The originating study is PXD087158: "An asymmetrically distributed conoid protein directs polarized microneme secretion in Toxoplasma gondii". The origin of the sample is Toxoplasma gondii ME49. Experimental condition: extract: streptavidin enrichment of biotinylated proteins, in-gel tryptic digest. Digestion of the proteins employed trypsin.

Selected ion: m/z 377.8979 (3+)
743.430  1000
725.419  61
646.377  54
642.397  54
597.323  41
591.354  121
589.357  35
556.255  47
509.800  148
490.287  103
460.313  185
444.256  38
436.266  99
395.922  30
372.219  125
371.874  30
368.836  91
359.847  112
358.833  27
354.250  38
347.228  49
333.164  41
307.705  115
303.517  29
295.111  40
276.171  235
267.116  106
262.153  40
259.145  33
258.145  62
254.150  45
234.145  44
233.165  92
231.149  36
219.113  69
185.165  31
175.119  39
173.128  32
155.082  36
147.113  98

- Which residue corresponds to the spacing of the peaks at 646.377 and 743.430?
  Here the gap is 97.053, a match for proline (P) with its residue mass of 97.053.

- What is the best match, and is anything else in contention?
  1) LFKPGVLTEK (confidence 0.99)

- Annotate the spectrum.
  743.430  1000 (y7)
725.419  61 (y7-H2O)
646.377  54 (y6)
642.397  54 (b6)
597.323  41 (int(PGVLTE))
591.354  121 (none)
589.357  35 (y5)
556.255  47 (none)
509.800  148 (y9^2+)
490.287  103 (y4)
460.313  185 (none)
444.256  38 (none)
436.266  99 (y8^2+)
395.922  30 (none)
372.219  125 (y7^2+)
371.874  30 (none)
368.836  91 (none)
359.847  112 (none)
358.833  27 (none)
354.250  38 (none)
347.228  49 (none)
333.164  41 (none)
307.705  115 (none)
303.517  29 (none)
295.111  40 (none)
276.171  235 (int(FK))
267.116  106 (none)
262.153  40 (none)
259.145  33 (none)
258.145  62 (y2-H2O)
254.150  45 (int(PGV))
234.145  44 (none)
233.165  92 (a2)
231.149  36 (none)
219.113  69 (none)
185.165  31 (none)
175.119  39 (none)
173.128  32 (none)
155.082  36 (int(PG))
147.113  98 (y1)